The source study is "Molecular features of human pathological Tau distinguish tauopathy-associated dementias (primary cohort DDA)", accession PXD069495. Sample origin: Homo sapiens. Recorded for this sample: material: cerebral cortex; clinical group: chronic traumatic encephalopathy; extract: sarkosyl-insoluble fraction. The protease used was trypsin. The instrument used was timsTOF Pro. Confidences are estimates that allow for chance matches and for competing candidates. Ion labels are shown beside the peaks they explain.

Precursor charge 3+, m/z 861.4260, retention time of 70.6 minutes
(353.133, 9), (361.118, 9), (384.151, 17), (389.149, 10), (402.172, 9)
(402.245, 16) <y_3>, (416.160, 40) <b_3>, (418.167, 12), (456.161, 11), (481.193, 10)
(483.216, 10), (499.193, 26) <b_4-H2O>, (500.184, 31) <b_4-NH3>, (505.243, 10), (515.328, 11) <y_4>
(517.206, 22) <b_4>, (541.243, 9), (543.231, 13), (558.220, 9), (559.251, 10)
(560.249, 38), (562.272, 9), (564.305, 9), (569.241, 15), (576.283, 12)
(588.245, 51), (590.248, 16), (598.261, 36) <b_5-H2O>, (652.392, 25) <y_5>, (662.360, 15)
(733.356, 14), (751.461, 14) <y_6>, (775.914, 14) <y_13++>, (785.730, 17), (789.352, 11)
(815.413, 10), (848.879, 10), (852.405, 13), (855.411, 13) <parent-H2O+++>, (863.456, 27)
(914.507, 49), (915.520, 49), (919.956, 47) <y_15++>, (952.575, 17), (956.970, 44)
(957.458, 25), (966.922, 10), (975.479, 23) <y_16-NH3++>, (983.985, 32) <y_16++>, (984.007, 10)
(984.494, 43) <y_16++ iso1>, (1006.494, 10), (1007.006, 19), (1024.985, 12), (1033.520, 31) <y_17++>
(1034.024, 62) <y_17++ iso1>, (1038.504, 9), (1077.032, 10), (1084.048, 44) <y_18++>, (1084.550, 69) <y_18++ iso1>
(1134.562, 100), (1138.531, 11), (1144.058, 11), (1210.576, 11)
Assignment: NDWTVQNC[+71.0371]DLDQQSIVHIVQR - 0.90
Mods: propionamide on C8; Elemental formula: C109H172N34O37S; Calculated mass: 2581.2343 Da; Precursor error: +8.4 ppm; Explained intensity: 42%; Cleavages seen: 9 of 20; From protein: E3 ubiquitin-protein ligase parkin (PRKN, O60260); Organism: Homo sapiens; Precursor neutral mass: 2581.256 Da